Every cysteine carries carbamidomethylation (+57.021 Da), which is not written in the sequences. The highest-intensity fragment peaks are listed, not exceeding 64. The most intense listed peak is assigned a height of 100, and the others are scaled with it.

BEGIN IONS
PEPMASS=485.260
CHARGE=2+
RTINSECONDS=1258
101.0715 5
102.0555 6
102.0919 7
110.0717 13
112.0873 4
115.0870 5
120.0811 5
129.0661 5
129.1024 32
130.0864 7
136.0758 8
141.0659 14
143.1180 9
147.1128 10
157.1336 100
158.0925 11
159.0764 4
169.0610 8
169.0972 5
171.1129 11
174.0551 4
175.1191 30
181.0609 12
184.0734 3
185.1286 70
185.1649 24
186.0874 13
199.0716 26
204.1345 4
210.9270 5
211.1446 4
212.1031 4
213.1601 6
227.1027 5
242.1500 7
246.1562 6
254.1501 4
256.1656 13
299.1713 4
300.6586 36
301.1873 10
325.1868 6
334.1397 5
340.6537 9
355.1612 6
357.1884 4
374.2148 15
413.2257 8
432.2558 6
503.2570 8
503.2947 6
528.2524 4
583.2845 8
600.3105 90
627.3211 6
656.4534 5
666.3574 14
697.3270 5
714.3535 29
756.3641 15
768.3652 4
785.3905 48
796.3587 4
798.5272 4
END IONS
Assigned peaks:
imm Q: 101.0715
imm E: 102.0555
imm R-NH3: 112.0873
a2: 157.1336
y1-NH3: 158.0925
y1: 175.1191
b2: 185.1286
int AN: 186.0874
int NP: 212.1031
int PE: 227.1027
y2: 246.1562
b3: 256.1656
int LAN: 299.1713
y5++: 300.6586
int PEQ: 355.1612
y3-NH3: 357.1884
y3: 374.2148
y4: 503.2570
y5-NH3: 583.2845
y5: 600.3105
y6-NH3: 697.3270
y6: 714.3535
y7-NH3: 768.3652
y7: 785.3905
Match: ALANPEQAR
Probability correct: 99%
Modifications: none; Formula: C40H68N14O14; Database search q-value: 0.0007

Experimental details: The analysed material came from Macrostomum lignano. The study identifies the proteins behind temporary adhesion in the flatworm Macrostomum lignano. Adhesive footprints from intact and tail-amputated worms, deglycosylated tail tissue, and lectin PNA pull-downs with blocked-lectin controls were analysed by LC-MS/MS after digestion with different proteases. Sample details: strain: DV1. The protease used was trypsin. The peptide ions were fragmented by HCD; the mass spectrometer was Q Exactive.